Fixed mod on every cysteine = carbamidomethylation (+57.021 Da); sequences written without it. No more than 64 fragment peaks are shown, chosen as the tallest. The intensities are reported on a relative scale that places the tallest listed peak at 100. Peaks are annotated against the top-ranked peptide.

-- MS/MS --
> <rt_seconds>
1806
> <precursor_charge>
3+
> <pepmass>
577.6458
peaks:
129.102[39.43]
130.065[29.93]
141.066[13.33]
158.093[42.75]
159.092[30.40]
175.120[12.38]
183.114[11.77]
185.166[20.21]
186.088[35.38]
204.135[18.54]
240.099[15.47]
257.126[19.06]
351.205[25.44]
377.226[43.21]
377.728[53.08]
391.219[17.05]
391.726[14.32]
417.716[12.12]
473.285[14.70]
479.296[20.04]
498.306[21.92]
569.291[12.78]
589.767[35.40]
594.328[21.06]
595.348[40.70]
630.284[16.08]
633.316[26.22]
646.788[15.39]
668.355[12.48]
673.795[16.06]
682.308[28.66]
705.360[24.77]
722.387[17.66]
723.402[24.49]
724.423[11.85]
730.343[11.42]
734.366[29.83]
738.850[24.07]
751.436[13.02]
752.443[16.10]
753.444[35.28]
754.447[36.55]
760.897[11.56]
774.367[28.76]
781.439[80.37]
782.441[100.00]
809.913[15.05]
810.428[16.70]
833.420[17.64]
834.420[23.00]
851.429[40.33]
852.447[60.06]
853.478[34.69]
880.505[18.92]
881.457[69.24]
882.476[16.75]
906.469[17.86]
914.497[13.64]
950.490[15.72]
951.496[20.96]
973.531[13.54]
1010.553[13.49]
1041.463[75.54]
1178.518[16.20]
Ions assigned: 204.135 [y2 +GK] | 351.205 [y3 +F] | 479.296 [y4 +K] | 594.328 [y5 +D] | 722.387 [y6 +Q] | 851.429 [y7 +E] | 950.490 [y8 +V] | 498.306 [b4] | 781.439 [b6 +PW] | 391.219 [b6²⁺] | 880.505 [b7 +V] | 129.102 [y1-H2O] | 705.360 [y6-NH3] | 833.420 [y7-H2O] | 185.166 [a2] | 753.444 [a6] | 159.092 [imm(W)]
Putative peptide: IVREPWVEQDKFGK, probability 0.99
Modified residues: none | Elemental formula: C80H123N21O22 | Error: +0.2 ppm | Share of listed intensity explained: 27% | Bond coverage: 8 of 13 | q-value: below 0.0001 | Neutral mass: 1729.916 Da

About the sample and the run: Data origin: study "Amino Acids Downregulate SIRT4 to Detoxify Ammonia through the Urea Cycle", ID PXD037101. The origin of the sample is Mus musculus. Sample details: material: liver; extract: carbamyl-lysine peptide immunoenrichment. Proteins were proteolysed with trypsin. Instrument: Orbitrap Fusion Lumos; fragmentation: HCD.